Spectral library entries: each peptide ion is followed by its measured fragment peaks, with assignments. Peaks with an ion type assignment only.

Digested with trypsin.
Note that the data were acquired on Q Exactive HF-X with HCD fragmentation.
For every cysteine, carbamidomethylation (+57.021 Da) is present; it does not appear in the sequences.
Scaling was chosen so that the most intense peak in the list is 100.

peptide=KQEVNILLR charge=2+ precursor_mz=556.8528
101.073(11) [imm Q]
101.109(3) [a1]
158.095(4) [y1-17]
175.121(21) [y1]
239.154(6) [b2-18]
240.137(8) [b2-17]
257.164(4) [b2]
271.179(5) [y2-17]
288.207(100) [y2]
386.209(3) [b3]
401.292(5) [y3]
483.796(6) [y8-18(2+)]
628.422(9) [y5]
727.493(12) [y6]
856.536(33) [y7]
967.572(6) [y8-17]
984.597(30) [y8]
Conf.: 99%

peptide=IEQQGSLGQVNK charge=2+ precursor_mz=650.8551
101.073(35) [imm Q]
129.104(51) [y1-18]
130.088(11) [y1-17]
147.115(28) [y1]
186.090(19) [int(QG)]
215.142(56) [a2]
240.101(34) [int(EQ-18)]
243.137(56) [b2]
244.135(10) [y2-17]
257.128(23) [int(QQ)]
258.112(15) [int(EQ)]
261.160(50) [y2]
360.229(23) [y3]
371.197(28) [b3]
456.754(7) [y9-18(2+)]
488.290(8) [y4]
520.784(69) [y10-18(2+)]
529.789(9) [y10(2+)]
545.311(64) [y5]
658.398(29) [y6]
745.428(23) [y7]
802.452(100) [y8]
912.508(7) [y9-18]
913.490(37) [y9-17]
930.508(36) [y9]
1040.552(7) [b10]
1041.555(29) [y10-17]
1058.572(26) [y10]
1187.608(10) [y11]
Conf.: 99%